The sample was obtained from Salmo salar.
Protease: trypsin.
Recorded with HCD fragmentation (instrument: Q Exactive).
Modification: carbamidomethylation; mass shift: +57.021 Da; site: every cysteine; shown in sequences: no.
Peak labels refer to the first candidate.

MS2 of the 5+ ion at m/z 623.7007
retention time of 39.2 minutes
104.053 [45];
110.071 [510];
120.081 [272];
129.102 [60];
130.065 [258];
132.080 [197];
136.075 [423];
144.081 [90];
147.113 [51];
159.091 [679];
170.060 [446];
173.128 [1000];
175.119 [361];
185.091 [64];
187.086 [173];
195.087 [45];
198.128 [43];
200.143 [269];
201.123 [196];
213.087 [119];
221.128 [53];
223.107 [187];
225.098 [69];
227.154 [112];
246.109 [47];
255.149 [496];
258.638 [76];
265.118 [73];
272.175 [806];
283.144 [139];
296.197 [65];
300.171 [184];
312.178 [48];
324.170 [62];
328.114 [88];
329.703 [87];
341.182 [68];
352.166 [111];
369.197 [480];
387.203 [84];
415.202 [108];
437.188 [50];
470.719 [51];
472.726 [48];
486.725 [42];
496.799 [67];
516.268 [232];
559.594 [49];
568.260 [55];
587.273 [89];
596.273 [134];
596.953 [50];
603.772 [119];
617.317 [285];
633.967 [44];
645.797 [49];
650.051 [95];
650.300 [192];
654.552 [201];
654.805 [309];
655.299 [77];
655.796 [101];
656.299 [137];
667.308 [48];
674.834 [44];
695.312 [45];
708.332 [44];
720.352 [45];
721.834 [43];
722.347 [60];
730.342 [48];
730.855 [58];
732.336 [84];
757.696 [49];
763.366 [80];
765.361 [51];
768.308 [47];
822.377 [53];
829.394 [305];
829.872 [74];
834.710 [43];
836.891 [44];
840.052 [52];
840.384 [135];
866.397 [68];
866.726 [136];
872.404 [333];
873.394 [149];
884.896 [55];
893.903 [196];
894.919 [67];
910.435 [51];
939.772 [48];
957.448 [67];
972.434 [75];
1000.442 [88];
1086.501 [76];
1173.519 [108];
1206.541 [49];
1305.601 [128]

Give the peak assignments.
mz,ion
175.12,y1 +R
312.18,y2 +H
369.20,y3 +G
516.27,y4 +F
258.64,y4²⁺
617.32,y5 +T
732.34,y6 +D
829.39,y7 +P
415.20,y7²⁺
957.45,y8 +Q
1086.50,y9 +E
1173.52,y10 +S
587.27,y10²⁺
655.80,y11²⁺ +H
822.38,y14²⁺ +YAV
720.35,y18³⁺
763.37,y19³⁺ +E
840.05,y21³⁺ +DD
872.40,y22³⁺ +P
300.17,b2 +WL
387.20,b3 +S
470.72,y8-NH3²⁺
272.18,a2
173.13,int LS-CO
185.09,int PD-CO
195.09,int GH
201.12,int LS
213.09,int PD
225.10,int HS
328.11,int PDD
110.07,Imm-H
120.08,Imm-F
136.08,Imm-Y
159.09,Imm-W
656.30,y11²⁺ iso1
840.38,y21³⁺ iso1

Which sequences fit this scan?
WLSLPDDERPYVYAVHSEQPDTFGHR (confident)

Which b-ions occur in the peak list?
b2 and b3.

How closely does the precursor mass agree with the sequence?
The theoretical value, m/z 623.6999, yields a relative error of +1.3 ppm.

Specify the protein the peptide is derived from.
Ectonucleotide pyrophosphatase/phosphodiesterase family member 2 isoform X1 (LOC100380685, A0A1S3M2P8), residues 288 to 313 (other genes whose proteins hold it: 1).

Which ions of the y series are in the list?
y1, y2, y3, y4, y5, y6, y7, y8, y9, y10, y11, y14, y18, y19, y21 and y22.